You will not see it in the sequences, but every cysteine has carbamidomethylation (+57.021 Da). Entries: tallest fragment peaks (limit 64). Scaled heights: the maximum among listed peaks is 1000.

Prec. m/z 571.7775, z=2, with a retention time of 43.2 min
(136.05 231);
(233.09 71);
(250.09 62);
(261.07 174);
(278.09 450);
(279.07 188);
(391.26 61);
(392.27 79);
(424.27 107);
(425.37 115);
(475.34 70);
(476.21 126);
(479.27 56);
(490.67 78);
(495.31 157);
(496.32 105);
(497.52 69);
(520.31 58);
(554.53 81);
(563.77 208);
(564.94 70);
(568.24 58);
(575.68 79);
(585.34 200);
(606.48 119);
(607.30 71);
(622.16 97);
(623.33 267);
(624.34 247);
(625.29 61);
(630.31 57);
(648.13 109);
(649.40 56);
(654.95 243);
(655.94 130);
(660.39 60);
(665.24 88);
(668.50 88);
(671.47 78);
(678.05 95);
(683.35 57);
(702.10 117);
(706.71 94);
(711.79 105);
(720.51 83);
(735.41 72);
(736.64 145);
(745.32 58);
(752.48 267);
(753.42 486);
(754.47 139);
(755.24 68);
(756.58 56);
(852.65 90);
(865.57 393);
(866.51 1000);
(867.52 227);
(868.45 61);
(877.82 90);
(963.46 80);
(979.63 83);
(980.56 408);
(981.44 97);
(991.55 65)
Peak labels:
y3 424.27
y4 495.31
y5 623.33
y6 752.48
y7 865.57
y8 979.63
b2 278.09
b3 391.26
b4 520.31
b5 648.13
y6-NH3 735.41
b5-H2O 630.31
a2 250.09
b2-NH3 or y2 261.07
Peptide call: YNLEQAYNK
Confidence in the match: 0.99
PTMs: none
Formula: C51H75N13O17
Calculated monoisotopic mass: 1141.5404 Da
Explained intensity: 25%
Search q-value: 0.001
Source protein: Mediator of RNA polymerase II transcription subunit 19 (MED19, A0JLT2)
Organism: Homo sapiens
Measured neutral mass: 1141.540 Da
Stretches of unproven order: Y7-K9

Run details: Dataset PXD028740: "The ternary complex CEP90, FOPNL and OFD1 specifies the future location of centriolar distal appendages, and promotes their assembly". The sample was sourced from Homo sapiens. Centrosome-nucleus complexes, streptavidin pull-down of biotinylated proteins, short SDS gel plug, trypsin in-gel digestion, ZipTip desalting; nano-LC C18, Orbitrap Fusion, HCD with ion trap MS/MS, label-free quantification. Sample conditions: strain: HEK293 Flp-In T-REx; material: centrosome-nucleus complexes; extract: streptavidin pull-down (BioID). The proteins underwent trypsin digestion. Instrument: Orbitrap Fusion (fragmentation by CID). The fragment scans are low resolution (about ±0.5 m/z).